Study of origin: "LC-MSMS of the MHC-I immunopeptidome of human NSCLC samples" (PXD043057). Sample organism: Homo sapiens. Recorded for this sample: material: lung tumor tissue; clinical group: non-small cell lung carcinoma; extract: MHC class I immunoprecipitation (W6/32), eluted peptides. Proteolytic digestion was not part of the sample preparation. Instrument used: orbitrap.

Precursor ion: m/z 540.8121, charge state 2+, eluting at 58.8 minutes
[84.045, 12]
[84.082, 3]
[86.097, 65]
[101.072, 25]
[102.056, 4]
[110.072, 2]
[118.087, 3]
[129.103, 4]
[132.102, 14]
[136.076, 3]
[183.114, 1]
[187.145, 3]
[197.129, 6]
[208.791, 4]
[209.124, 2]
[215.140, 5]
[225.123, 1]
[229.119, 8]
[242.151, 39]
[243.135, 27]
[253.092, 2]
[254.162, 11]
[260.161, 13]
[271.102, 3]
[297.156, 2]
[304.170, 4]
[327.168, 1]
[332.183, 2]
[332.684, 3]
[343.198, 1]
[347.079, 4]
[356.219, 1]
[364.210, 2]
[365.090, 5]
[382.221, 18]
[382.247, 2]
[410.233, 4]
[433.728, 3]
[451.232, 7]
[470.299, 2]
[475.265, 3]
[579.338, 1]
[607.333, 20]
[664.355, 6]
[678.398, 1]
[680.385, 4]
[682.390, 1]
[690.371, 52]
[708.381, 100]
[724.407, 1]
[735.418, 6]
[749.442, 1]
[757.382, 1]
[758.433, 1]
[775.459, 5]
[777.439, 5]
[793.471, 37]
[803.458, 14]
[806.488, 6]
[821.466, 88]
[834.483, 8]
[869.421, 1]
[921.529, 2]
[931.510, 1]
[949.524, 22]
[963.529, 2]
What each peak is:
132.102	y1 +L
260.161	y2 +Q
254.162	b2 +RP
382.221	b3 +Q
607.333	b5 +PQ
304.170	b5^2
708.381	b6 +T
821.466	b7 +L
949.524	b8 +Q
475.265	b8^2
242.151	y2-18
243.135	y2-17
356.219	y3-17
364.210	b3-18
690.371	b6-18
803.458	b7-18
931.510	b8-18
579.338	a5
680.385	a6
793.471	a7
921.529	a8
187.145	internal-TL-28
197.129	internal-TL-18
215.140	internal-TL
327.168	internal-PQT
343.198	internal-QTL
451.232	internal-PQPQ
84.045	imm(Q-17)
86.097	imm(L/I)
101.072	imm(Q)
ID: RPQPQTLQL (99%)
Chemical formula: C47H81N15O14 | Precursor error: +0.8 ppm | Species: Homo sapiens | Residues whose order the peaks leave open: R1-P2, P4-Q5